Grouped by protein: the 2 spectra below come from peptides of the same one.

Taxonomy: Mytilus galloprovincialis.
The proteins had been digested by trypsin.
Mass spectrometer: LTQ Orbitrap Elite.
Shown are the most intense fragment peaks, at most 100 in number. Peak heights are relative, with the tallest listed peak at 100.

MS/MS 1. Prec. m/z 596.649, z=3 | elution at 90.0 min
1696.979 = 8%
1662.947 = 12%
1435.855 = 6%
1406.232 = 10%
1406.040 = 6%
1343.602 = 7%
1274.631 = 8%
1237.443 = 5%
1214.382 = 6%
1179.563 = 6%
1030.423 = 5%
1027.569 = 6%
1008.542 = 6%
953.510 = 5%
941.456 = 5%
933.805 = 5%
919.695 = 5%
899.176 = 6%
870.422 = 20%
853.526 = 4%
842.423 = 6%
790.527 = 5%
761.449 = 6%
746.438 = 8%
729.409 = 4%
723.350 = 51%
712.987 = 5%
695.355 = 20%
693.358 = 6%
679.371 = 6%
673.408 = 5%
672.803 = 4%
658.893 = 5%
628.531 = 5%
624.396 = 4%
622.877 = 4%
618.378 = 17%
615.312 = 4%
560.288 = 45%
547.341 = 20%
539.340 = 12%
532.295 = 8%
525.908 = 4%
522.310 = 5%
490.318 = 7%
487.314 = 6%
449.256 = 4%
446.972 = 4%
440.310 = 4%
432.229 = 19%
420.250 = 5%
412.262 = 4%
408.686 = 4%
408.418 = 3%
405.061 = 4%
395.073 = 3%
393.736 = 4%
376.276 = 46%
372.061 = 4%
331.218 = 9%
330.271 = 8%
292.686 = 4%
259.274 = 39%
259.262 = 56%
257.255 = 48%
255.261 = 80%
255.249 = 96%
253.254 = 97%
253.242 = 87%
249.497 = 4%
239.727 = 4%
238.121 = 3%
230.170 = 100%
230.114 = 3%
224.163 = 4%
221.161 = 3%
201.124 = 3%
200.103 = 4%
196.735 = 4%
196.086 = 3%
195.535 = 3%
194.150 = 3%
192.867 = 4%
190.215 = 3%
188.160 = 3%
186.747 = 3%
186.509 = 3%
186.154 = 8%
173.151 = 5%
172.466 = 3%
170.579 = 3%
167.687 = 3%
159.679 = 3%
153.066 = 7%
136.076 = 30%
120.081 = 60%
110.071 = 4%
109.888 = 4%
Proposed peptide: [TMT6plex]-SDQYFATQAGNK[TMT6plex], probability 0.99
Interpreted peaks:
mz,ion
120.081,imm F
136.076,imm Y
230.170,tag ion
376.276,y1+
432.229,b2+
490.318,y2+
532.295,a3+
547.341,y3+
560.288,b3+
618.378,y4+
695.355,a4+
723.350,b4+
729.409,y5-NH3+
746.438,y5+
842.423,a5+
870.422,b5+
941.456,b6+

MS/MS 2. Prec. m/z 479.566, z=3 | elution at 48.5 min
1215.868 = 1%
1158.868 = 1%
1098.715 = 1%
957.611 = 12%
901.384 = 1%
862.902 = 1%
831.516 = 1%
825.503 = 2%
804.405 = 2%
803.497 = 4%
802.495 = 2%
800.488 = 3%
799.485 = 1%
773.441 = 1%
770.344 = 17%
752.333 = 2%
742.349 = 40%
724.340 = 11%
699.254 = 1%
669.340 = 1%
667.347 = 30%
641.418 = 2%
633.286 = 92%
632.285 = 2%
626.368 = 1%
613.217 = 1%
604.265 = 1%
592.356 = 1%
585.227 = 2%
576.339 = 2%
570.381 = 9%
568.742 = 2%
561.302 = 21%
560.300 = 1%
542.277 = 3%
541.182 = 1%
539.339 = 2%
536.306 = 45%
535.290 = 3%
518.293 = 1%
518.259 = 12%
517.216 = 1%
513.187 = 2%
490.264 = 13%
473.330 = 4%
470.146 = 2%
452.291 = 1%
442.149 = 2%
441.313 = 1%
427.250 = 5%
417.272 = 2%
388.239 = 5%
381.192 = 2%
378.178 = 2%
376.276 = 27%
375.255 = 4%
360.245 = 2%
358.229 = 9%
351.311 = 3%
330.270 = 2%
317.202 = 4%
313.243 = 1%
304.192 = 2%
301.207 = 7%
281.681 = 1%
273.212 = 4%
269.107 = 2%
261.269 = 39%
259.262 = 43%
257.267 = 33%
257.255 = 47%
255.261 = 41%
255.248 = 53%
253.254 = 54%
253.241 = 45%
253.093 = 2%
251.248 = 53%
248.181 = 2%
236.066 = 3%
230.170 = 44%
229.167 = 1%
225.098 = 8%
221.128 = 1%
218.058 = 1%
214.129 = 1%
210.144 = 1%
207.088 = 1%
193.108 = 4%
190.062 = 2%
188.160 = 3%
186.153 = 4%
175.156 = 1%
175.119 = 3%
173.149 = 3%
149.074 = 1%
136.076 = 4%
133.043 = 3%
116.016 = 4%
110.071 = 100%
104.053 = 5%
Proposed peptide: [TMT6plex]-AGC[Carbamidomethyl]DHMC[Carbamidomethyl]K[TMT6plex], probability 0.99
Interpreted peaks:
mz,ion
104.053,imm M
110.071,imm H
133.043,imm C(cam)
230.170,tag ion
273.212,a1+
301.207,b1+
358.229,b2+
376.276,y1+
470.146,internal-GC[Carbamidomethyl]DH
490.264,a3+
518.259,b3+
518.293,y2-H2O+
536.306,y2+
568.742,y7++
633.286,b4+
667.347,y3+
742.349,a5+
752.333,b5-H2O+
770.344,b5+
804.405,y4+
901.384,b6+

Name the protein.
CSMD (MGAL_10B076815, A0A8B6GEX6).

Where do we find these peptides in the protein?
AGCDHMCK (817-824), SDQYFATQAGNK (977-988).

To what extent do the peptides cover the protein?
Coverage = 20/1487 residues = 1%.